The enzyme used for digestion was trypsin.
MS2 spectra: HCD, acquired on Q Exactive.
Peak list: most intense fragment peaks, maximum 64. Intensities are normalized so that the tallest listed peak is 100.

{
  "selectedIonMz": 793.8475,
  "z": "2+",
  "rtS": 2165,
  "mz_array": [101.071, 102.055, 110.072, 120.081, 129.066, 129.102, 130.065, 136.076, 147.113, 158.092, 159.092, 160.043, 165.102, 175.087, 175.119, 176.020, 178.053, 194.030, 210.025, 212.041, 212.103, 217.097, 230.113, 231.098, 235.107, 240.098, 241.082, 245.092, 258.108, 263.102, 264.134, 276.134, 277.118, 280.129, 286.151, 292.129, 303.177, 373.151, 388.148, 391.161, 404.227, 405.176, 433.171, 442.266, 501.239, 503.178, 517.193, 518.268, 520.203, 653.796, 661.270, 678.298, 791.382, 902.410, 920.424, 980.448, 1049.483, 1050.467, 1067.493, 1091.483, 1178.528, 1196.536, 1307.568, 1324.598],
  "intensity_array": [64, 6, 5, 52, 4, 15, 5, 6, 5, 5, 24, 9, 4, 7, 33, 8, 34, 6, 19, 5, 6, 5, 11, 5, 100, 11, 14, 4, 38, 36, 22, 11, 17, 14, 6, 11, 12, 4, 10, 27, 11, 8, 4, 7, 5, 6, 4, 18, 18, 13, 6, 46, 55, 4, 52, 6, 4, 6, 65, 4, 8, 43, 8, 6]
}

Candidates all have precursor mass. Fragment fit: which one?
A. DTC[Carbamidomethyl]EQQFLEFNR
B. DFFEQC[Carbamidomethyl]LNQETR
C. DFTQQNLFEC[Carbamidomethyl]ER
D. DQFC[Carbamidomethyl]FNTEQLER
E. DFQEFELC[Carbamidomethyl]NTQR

DFQEFELC[Carbamidomethyl]NTQR, choice E.

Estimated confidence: 99%
Fragment assignments:
m/z 235.107: a2
m/z 1067.493: y8
m/z 101.071: imm. Q
m/z 791.382: y6
m/z 920.424: y7
m/z 120.081: imm. F
m/z 678.298: y5
m/z 1196.536: y9
m/z 258.108: QE internal
m/z 263.102: b2
m/z 175.119: y1
m/z 391.161: b3
m/z 518.268: y4
m/z 520.203: b4
m/z 277.118: EF internal
m/z 653.796: y10-H2O²⁺
m/z 303.177: y2
m/z 404.227: y3
m/z 276.134: FQ internal
m/z 240.098: QE-H2O internal
m/z 230.113: TQ internal
m/z 1307.568: y10-NH3
m/z 405.176: FQE internal
m/z 1178.528: y9-H2O
m/z 1324.598: y10
m/z 661.270: y5-NH3
m/z 503.178: b4-NH3
m/z 1050.467: y8-NH3
m/z 102.055: imm. E
m/z 286.151: y2-NH3
m/z 212.103: TQ-H2O internal
m/z 501.239: y4-NH3
m/z 158.092: y1-NH3
m/z 1049.483: y8-H2O
m/z 245.092: b2-H2O
m/z 373.151: b3-H2O
m/z 902.410: y7-H2O